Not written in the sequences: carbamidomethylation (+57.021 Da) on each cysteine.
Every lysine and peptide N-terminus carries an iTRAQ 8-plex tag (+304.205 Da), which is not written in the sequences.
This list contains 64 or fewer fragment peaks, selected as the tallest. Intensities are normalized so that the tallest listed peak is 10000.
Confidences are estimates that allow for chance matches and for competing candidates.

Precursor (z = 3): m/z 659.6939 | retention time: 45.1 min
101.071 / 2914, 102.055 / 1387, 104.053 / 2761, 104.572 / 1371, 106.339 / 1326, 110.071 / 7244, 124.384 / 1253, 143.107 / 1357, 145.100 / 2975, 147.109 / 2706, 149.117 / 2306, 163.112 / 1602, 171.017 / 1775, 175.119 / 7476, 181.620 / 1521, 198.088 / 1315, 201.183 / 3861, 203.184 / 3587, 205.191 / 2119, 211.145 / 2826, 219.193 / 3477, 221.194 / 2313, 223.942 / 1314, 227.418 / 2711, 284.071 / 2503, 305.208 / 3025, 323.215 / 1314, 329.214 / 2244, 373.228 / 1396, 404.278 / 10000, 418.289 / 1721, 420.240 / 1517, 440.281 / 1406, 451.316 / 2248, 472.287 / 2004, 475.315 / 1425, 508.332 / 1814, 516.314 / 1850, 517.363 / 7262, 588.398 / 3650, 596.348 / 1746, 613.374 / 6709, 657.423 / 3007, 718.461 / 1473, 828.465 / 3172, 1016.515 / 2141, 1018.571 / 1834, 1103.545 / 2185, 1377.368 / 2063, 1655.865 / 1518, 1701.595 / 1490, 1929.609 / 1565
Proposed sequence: VIASAQSGMSQPLLDR - confident
Calculated mass: 1976.0668 Da
Mass error: -3.5 ppm
Matched intensity: 41%
Bond coverage: 10 of 15
Neutral mass: 1976.060 Da
Ions assigned:
immonium Q	101.071
immonium M	104.053
y1	175.119
b1	404.278
y4	516.314
b2	517.363
b3	588.398
y5-NH3	596.348
y5	613.374
b4-H2O	657.423
y7	828.465
y9	1016.515
b8	1018.571
y10	1103.545

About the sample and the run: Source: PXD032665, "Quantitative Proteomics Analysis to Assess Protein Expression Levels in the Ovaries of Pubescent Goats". Sampled organism(s): Capra hircus. Sample details: strain: Anhui white goat; material: ovary; itraq mix: prepubertal and pubertal ovaries. Proteins were subjected to digestion with trypsin. Data acquired on Q Exactive HF.